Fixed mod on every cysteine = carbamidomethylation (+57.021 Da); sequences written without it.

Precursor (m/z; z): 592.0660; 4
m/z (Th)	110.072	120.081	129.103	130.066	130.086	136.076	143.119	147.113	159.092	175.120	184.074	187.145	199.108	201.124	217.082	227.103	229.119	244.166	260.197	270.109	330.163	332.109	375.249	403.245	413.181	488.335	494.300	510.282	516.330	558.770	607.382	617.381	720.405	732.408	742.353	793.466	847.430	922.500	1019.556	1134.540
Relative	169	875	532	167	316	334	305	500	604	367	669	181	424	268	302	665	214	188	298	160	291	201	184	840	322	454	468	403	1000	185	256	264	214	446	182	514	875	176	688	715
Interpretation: RVFITDDATDLVPEWLSFIK - 0.99
Calculated monoisotopic mass: 2364.2365 Da; Precursor error: -0.7 ppm; Explained intensity: 80%; Backbone bonds with an ion: 13 of 19; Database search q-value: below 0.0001; Species: Neurospora crassa; Residues whose order the peaks leave open: R1-F3, A8-D10, L11-V12, S17-F18
Identified fragments:
516.33: b(4)
120.08: b(2)-NH3++
847.43: b(7)
403.25: b(3)
1134.54: b(10)
1019.56: y(8)
227.10: PE internal
159.09: immonium W
129.10: y(1)-H2O
793.47: y(6)
147.11: y(1)
494.30: y(4)
488.34: a(4)
732.41: b(6)
199.11: PE-CO internal
510.28: y(8)++
413.18: PEW internal
130.09: y(1)-NH3
217.08: TD internal
260.20: y(2)
201.12: LS internal
617.38: b(5)
607.38: y(5)
229.12: DL internal
332.11: TDD internal
558.77: b(10)-H2O++
375.25: a(3)
922.50: y(7)

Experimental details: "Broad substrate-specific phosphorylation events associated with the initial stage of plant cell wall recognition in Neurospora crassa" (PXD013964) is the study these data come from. The sample derives from Neurospora crassa. Experimental condition: strain: FGSC 2489; genotype: wild type; medium: Vogel's salts, pre-grown on 2% sucrose; treatment: D-galacturonic acid + L-rhamnose; dose: 1 mM each; time: 2 minute. Protein cleavage by trypsin. The data come from Q Exactive.